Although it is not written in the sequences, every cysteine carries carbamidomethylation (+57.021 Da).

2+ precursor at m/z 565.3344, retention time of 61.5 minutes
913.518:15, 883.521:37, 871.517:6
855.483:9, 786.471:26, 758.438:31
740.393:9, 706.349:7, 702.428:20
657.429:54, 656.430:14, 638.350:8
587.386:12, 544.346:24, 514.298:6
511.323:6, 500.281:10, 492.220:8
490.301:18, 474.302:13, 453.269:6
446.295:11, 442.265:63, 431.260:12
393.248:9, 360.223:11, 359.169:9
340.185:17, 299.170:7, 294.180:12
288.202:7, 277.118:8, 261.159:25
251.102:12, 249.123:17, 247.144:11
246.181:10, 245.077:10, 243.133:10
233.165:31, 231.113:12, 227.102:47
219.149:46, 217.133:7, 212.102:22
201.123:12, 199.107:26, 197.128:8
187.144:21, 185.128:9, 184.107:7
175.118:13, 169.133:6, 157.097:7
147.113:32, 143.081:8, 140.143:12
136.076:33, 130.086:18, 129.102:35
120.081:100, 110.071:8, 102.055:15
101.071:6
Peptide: VFPEILANVK
Estimated probability: 99%
Other possibilities: none found
Modifications: none | Formula: C54H88N12O14 | Calculated monoisotopic mass: 1128.6543 Da | Mass error: -0.0 ppm | Matched intensity: 47% | Protein: Vacuolar protein sorting-associated protein 13A-like (LOC116294988, A0A6P8HSY8) | Position in protein: 2049-2058
Peak annotations: 102.06 (E immonium), 120.08 (F immonium), 129.10 (y1-H2O), 130.09 (y1-NH3), 147.11 (y1), 219.15 (a2), 246.18 (y2), 247.14 (b2), 299.17 (int. LAN), 340.19 (int. PEI), 360.22 (y3), 431.26 (y4), 442.27 (y8++), 453.27 (int. PEIL), 544.35 (y5), 638.35 (int. PEILAN), 657.43 (y6), 786.47 (y7), 883.52 (y8)

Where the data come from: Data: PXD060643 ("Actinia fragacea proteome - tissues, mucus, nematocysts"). Sample organism: Actinia fragacea. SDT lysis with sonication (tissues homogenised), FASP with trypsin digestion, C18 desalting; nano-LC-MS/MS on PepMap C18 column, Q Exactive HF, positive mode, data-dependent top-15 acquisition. Experimental condition: material: nematocysts; extract: SDT buffer protein extract, trypsin digest. The proteins were cleaved with trypsin. Note that the instrument was Q Exactive HF.